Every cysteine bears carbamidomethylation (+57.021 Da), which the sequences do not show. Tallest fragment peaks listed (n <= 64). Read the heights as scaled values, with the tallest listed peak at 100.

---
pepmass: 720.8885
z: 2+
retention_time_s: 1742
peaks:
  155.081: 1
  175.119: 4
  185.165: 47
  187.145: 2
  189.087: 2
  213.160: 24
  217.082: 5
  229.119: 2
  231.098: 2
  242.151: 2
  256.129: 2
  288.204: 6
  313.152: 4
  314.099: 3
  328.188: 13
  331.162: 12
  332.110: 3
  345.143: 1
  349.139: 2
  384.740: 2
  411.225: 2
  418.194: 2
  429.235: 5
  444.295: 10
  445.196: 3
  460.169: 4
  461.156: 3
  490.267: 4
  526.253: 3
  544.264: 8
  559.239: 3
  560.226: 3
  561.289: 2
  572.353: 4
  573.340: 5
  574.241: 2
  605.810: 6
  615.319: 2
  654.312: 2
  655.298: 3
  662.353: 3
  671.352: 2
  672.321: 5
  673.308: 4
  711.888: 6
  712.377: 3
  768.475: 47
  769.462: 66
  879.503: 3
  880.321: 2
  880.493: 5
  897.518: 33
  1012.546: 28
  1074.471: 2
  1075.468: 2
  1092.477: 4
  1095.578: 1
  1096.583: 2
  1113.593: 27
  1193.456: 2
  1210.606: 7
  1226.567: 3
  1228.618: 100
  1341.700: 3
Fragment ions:
| m/z | ion |
|---|---|
| 175.119 | y_1 |
| 288.204 | y_2 |
| 444.295 | y_4 |
| 573.340 | y_5 |
| 769.462 | y_7 |
| 897.518 | y_8 |
| 1012.546 | y_9 |
| 1113.593 | y_10 |
| 1228.618 | y_11 |
| 1341.700 | y_12 |
| 671.352 | y_12++ |
| 213.160 | b_2 |
| 328.188 | b_3 |
| 429.235 | b_4 |
| 544.264 | b_5 |
| 672.321 | b_6 |
| 880.493 | y_8-NH3 |
| 1095.578 | y_10-H2O |
| 1210.606 | y_11-H2O |
| 605.810 | y_11-H2O++ |
| 662.353 | y_12-H2O++ |
| 411.225 | b_4-H2O |
| 526.253 | b_5-H2O |
| 654.312 | b_6-H2O |
| 655.298 | b_6-NH3 |
| 185.165 | a_2 |
| 711.888 | prec-H2O++ |
| 712.377 | prec-NH3++ |
| 189.087 | internal-DT-CO |
| 217.082 | internal-DT |
| 229.119 | internal-ID |
| 314.099 | internal-DTD-H2O |
| 332.110 | internal-DTD |
| 345.143 | internal-TDQ |
| 445.196 | internal-IDTD |
| 460.169 | internal-DTDQ |
| 1096.583 | y_10-H2O M+1 |
Putative peptide: VIDTDQPVQ(+0.98)GVIR (moderate) / VIDTDQ(+0.98)PVQGVIR (very weak)
Localization is not certain.
Neutral mass: 1439.762 Da

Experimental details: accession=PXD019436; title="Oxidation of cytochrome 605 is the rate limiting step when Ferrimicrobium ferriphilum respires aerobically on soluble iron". Source organism: Ferrimicrobium acidiphilum DSM 19497. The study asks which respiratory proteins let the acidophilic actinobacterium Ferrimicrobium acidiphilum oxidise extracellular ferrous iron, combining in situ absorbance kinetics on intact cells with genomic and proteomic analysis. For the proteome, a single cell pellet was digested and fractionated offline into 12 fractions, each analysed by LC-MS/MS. Sample conditions: strain: DSM 19497; material: cells. The enzyme used for digestion was trypsin. Instrument and fragmentation method: Orbitrap Fusion, HCD.